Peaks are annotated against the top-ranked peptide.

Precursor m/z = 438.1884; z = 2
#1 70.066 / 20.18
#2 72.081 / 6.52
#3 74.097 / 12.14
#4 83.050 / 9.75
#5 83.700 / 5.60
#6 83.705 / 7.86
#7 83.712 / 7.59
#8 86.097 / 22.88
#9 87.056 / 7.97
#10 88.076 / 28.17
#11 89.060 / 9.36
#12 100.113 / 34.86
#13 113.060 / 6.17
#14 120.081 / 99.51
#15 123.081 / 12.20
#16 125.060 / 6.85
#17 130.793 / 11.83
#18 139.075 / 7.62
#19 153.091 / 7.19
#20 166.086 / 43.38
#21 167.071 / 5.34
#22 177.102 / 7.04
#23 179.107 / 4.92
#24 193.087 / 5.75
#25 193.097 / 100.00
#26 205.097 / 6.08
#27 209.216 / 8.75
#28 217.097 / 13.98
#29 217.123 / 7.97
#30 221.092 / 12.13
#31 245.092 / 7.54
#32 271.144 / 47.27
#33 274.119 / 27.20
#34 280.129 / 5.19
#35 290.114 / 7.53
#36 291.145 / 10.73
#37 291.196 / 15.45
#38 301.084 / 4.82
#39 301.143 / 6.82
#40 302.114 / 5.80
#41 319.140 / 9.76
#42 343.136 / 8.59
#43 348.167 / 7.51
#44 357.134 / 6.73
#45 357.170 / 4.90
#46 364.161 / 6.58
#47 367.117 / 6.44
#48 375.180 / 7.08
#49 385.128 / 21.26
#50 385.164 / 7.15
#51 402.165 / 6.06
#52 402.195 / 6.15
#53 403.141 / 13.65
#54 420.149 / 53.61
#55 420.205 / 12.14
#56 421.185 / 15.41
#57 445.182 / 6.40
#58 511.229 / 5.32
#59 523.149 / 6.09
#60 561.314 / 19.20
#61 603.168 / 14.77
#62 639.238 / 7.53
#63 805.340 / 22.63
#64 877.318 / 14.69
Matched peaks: 120.081 imm. F, 166.086 y_1, 177.102 a_2, 205.097 b_2, 280.129 y_3, 291.145 a_4, 319.140 b_4
Peptide: FGGGYGGGGF, probability 0.60 or GFGGGGYGGF, probability 0.05
Another sequence also explains some of the peaks.
Precursor neutral mass: 874.362 Da

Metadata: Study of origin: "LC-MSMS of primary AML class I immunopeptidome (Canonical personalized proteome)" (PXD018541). Sampled organism(s): Homo sapiens. The study sought tumor-specific antigens for an anti-leukemia vaccine by deep profiling of MHC class I-presented peptides from primary acute myeloid leukemia samples of 19 patients. Immunopeptidomes were searched against personalized canonical proteomes derived from each patient's RNA sequencing. One patient sample was expanded as a xenograft tumor in immunodeficient mice. Sample conditions: material: leukemic blasts; clinical group: acute myeloid leukemia; extract: MHC class I peptides. The samples were not digested with a protease. Tandem mass spectra were obtained on Q Exactive HF.